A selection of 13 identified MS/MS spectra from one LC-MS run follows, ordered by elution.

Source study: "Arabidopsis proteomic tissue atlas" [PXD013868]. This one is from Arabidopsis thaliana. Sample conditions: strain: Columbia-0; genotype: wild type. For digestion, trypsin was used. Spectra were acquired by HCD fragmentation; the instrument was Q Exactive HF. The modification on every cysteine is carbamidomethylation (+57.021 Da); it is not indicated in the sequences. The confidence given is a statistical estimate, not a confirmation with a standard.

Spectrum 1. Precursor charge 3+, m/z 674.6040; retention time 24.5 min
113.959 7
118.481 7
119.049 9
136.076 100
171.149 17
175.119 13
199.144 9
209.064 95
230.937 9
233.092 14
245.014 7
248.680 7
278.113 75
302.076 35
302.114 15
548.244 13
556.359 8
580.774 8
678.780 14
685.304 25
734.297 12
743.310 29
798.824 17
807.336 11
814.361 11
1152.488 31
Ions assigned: y1+ 175.119 | y5+ 548.244 | y6+ 685.304 | y13++ 678.780 | y14++ 743.310 | y15++ 807.336 | b2+ 278.113 | y14-H2O++ 734.297 | y15-NH3++ 798.824 | imm. Y 136.076
Sequence: YNMQENNGAGEEHGSNDR - high
Modified residues: none | Explained intensity: 52%

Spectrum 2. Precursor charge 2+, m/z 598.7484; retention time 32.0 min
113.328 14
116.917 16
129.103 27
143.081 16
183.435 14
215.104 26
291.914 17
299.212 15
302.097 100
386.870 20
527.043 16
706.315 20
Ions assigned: y5+ 706.315 | b2+ 215.104
Sequence: VDEM[+15.9949]EEICR - high
Modified residues: oxidation on M4 | Explained intensity: 16%

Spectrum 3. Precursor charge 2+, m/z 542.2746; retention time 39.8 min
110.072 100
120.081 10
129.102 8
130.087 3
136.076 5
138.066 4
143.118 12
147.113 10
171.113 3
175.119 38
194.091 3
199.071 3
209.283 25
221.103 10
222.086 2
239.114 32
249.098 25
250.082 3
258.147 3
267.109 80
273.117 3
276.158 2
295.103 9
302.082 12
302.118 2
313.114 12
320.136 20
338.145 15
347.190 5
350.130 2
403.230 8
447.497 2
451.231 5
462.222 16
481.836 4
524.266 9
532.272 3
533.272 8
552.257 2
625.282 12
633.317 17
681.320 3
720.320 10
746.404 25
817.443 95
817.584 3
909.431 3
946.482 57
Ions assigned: y1+ 175.119 | y3+ 403.230 | y4+ 532.272 | y5+ 633.317 | y6+ 746.404 | y7+ 817.443 | y8+ 946.482 | b2+ 267.109 | b3+ 338.145 | b4+ 451.231 | b6+ 681.320 | b8+ 909.431 | y2-NH3+ 273.117 | b2-H2O+ 249.098 | b3-H2O+ 320.136 | a2+ 239.114 | p-H2O++ 533.272 | imm. H 110.072
Sequence: HEALTELDR - very high
Modified residues: none | Explained intensity: 72%

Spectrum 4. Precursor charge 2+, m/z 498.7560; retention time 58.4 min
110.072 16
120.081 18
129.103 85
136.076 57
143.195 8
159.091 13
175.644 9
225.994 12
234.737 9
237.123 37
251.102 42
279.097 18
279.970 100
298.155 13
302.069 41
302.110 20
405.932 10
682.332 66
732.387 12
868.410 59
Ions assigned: y5+ 682.332 | y6+ 868.410 | b2-NH3+ 298.155 | imm. Y 136.076 | imm. W 159.091
Sequence: KWTYWGR - high
Modified residues: none | Explained intensity: 32%

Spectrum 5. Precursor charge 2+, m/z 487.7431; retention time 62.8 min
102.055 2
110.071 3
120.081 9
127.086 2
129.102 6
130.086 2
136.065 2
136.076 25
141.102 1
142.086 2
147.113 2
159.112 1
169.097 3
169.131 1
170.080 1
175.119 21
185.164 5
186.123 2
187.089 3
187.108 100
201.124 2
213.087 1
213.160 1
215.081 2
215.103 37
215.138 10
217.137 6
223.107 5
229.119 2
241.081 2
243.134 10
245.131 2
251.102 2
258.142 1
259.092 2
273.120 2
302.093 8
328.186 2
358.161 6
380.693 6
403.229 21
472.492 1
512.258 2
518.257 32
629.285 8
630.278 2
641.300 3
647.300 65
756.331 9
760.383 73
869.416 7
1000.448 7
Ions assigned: y1+ 175.119 | y3+ 403.229 | y4+ 518.257 | y5+ 647.300 | y6+ 760.383 | y6++ 380.693 | b2+ 215.103 | b3+ 328.186 | y2-NH3+ 273.120 | y5-H2O+ 629.285 | y5-NH3+ 630.278 | a2+ 187.108 | internal-VI-CO 185.164 | internal-DL-CO 201.124 | internal-VI 213.160 | internal-IE-CO 215.138 | internal-DL 229.119 | internal-IE 243.134 | internal-IED 358.161 | imm. E 102.055
Sequence: DVIEDLDR - very high
Modified residues: none | Explained intensity: 76%
Probably co-isolated: YSVIMIDEAHER, 3+, precursor 488.24. Ions: b2+ 251.102 | y4+ 512.258 | y5+ 641.300 | y6+ 756.331 | y7+ 869.416 | y8+ 1000.448

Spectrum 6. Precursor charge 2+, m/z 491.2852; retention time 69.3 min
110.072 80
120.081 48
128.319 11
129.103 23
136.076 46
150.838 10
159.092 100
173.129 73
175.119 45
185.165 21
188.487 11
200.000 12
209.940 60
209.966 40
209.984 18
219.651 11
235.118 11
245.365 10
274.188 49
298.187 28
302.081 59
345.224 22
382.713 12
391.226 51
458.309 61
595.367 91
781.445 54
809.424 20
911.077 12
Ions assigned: y1+ 175.119 | y2+ 274.188 | y3+ 345.224 | y4+ 458.309 | y5+ 595.367 | y5++ 298.187 | y6+ 781.445 | y6++ 391.226 | y6-NH3++ 382.713 | a2+ 173.129 | imm. H 110.072 | imm. W 159.092
Sequence: SLWHLAVR - very high
Modified residues: none | Explained intensity: 61%

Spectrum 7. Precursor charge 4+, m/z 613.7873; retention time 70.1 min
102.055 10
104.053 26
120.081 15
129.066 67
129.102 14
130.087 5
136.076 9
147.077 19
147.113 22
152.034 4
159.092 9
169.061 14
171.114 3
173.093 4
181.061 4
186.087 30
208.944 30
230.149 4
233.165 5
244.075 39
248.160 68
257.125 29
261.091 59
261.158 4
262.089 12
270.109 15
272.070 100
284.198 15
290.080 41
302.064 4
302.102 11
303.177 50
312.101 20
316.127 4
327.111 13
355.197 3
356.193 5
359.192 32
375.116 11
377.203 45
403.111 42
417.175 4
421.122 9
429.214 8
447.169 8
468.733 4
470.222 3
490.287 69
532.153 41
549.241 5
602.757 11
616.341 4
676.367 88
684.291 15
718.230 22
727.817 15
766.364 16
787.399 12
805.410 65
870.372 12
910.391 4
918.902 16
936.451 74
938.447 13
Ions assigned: y2+ 303.177 | y6+ 766.364 | y10++ 602.757 | y11++ 684.291 | y12++ 727.817 | y15++ 870.372 | y16++ 918.902 | b2+ 186.087 | b3+ 257.125 | b4+ 356.193 | b6+ 616.341 | y16-NH3++ 910.391 | b2-NH3+ 169.061 | imm. F 120.081 | imm. Y 136.076
Sequence: GQAVLFPGDLSYADDHPNHDQR - high
Modified residues: none | Explained intensity: 17%

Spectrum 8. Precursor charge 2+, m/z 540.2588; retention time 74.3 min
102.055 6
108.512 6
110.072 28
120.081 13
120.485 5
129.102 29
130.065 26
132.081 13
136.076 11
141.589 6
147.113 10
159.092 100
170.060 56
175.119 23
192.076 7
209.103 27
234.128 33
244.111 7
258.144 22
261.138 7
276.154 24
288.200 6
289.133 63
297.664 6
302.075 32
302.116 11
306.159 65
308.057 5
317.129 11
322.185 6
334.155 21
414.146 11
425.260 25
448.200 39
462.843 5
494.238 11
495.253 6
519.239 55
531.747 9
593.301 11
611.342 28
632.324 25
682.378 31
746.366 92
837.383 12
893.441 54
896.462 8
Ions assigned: y1+ 147.113 | y2+ 276.154 | y5+ 519.239 | y7+ 746.366 | y8+ 893.441 | b2+ 334.155 | b3+ 448.200 | b5+ 632.324 | y1-H2O+ 129.102 | y2-H2O+ 258.144 | a2+ 306.159 | p-NH3++ 531.747 | imm. E 102.055 | imm. F 120.081 | imm. W 159.092
Sequence: WFNLAGDEK - very high
Modified residues: none | Explained intensity: 51%
Probably co-isolated: AHEGVVEDVAWHLR, 3+, precursor 539.94. Ions: y1+ 175.119 | b2+ 209.103 | y3+ 425.260 | b5+ 494.238 | b6+ 593.301 | y4+ 611.342 | y5+ 682.378

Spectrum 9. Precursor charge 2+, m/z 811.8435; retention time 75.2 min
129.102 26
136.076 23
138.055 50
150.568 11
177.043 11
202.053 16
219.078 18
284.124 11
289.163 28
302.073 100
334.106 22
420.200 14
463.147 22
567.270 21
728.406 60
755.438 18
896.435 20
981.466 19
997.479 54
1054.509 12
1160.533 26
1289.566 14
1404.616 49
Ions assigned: y3+ 289.163 | y4+ 420.200 | y5+ 567.270 | y8+ 896.435 | y9+ 997.479 | y10+ 1160.533 | y11+ 1289.566 | y12+ 1404.616 | b2+ 219.078 | b3+ 334.106 | b4+ 463.147 | imm. Y 136.076
Sequence: AM[+15.9949]DEYTSEIFMGGR - very high
Modified residues: oxidation on M2 | Explained intensity: 48%

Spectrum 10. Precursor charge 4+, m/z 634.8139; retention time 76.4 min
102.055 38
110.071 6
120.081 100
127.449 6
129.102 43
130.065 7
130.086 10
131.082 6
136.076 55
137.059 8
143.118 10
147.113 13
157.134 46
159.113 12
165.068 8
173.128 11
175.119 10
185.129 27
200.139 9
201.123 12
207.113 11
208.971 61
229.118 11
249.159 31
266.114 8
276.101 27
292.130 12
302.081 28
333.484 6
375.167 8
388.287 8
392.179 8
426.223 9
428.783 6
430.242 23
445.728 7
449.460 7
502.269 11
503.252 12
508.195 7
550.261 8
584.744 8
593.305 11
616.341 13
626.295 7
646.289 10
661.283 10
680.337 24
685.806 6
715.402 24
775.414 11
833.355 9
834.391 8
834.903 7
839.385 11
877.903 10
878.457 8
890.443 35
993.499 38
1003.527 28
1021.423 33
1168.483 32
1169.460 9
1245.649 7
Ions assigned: y1+ 147.113 | y3+ 388.287 | y6+ 775.414 | y7+ 890.443 | y7++ 445.728 | y8+ 1003.527 | y8++ 502.269 | y10+ 1245.649 | b2+ 276.101 | b3+ 375.167 | b11++ 646.289 | y1-H2O+ 129.102 | y1-NH3+ 130.086 | imm. E 102.055
Sequence: M[+15.9949]QVDETVKNTELELDEEELKK - high
Modified residues: oxidation on M1 | Explained intensity: 23%

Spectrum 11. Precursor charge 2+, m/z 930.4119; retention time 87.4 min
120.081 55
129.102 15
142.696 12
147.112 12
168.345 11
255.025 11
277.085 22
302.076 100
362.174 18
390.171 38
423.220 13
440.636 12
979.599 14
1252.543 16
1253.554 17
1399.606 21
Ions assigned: y1+ 147.112 | y12+ 1252.543 | y13+ 1399.606 | b2+ 277.085 | b3+ 390.171 | y1-H2O+ 129.102 | a3+ 362.174 | imm. F 120.081 | y12+ 13C 1253.554
Sequence: M[+15.9949]ELAFGGNDDSGFNIEK - high
Modified residues: oxidation on M1 | Explained intensity: 55%

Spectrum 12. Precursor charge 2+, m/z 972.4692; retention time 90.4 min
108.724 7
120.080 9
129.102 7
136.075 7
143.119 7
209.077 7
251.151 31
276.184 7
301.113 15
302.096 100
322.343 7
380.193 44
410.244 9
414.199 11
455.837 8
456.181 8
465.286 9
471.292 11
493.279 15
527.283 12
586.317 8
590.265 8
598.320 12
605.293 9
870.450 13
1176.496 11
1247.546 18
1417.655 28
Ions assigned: y11+ 1247.546 | y13+ 1417.655 | b3+ 301.113 | b4+ 414.199 | b5+ 527.283 | b6+ 598.320 | y1-H2O+ 129.102 | imm. F 120.080 | imm. Y 136.075
Sequence: DGQLLAVASSYTFEEGEK - high
Modified residues: none | Explained intensity: 27%

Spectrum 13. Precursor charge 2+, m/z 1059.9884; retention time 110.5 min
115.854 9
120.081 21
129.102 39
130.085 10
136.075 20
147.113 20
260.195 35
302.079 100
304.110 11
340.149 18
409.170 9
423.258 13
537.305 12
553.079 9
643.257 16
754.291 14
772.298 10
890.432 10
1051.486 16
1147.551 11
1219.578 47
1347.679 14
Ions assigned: y1+ 147.113 | y2+ 260.195 | y3+ 423.258 | y4+ 537.305 | y9+ 1219.578 | y10+ 1347.679 | y14++ 890.432 | b3+ 340.149 | b6+ 643.257 | b7+ 772.298 | y1-H2O+ 129.102 | y1-NH3+ 130.085 | b4-H2O+ 409.170 | b7-H2O+ 754.291 | p-NH3++ 1051.486 | imm. F 120.081 | imm. Y 136.075
Sequence: [-17.0265]-QDLSDTEKFQEFMNYIK - very high
Modified residues: cyclisation to pyroglutamate on the N-terminus | Explained intensity: 70%